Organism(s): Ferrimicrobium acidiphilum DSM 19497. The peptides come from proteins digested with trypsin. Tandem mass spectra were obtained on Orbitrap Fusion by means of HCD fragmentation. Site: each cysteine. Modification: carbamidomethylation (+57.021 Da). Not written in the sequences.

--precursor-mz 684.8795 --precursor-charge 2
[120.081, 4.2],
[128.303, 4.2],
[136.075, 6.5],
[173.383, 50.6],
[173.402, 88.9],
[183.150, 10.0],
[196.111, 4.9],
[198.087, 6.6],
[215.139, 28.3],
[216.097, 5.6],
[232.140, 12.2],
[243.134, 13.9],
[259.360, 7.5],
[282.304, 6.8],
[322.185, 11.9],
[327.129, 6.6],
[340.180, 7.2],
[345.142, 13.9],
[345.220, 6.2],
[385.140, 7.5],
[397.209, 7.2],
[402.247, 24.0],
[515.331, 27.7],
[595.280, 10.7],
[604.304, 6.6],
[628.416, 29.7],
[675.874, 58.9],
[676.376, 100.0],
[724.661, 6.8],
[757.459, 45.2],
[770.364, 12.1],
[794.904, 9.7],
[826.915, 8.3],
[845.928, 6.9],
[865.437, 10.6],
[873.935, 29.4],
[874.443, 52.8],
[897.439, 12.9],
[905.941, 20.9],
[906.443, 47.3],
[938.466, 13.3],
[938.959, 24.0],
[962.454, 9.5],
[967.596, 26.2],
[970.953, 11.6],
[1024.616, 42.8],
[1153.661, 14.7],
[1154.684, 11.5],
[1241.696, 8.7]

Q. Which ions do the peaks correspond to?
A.
198.09,b2-H2O+
215.14,internal IE-CO
216.10,b2+
232.14,y2+
243.13,internal IE
327.13,b3-H2O+
345.14,b3+
385.14,b4-NH3+
397.21,internal EGPI
402.25,y4+
515.33,y5+
628.42,y6+
675.87,p-H2O++
757.46,y7+
967.60,y9+
1024.62,y10+
1153.66,y11+

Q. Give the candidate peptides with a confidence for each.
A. QSEGPIEIIGIGR
Probability: 99%

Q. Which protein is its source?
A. ATP synthase gamma chain (atpG, A0A0D8FW94), residues 106 to 118.

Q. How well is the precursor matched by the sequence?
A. From the calculated m/z, 684.8777, an error of +2.6 ppm follows.